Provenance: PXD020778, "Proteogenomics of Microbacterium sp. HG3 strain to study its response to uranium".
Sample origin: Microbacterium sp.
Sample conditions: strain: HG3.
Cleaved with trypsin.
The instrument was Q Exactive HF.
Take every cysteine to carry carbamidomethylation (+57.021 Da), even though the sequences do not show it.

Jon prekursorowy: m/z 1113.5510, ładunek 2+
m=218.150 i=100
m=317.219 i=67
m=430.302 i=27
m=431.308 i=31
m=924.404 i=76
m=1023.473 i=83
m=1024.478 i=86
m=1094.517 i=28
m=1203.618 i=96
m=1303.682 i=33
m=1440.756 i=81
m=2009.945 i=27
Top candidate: AGGELTEEHVAETQSAADLVAK (prob. 90%)
Molecular formula: C93H152N26O37; Matched intensity: 77%; Bond coverage: 6 of 21; Precursor neutral mass: 2225.087 Da; Residues the ladder does not order: A1-H9, E12-D18, A21-K22
What each peak is: 218.150 = y2, 317.219 = y3, 430.302 = y4, 924.404 = b9, 1023.473 = b10, 1024.478 = b10 13C, 1094.517 = b11, 1203.618 = y12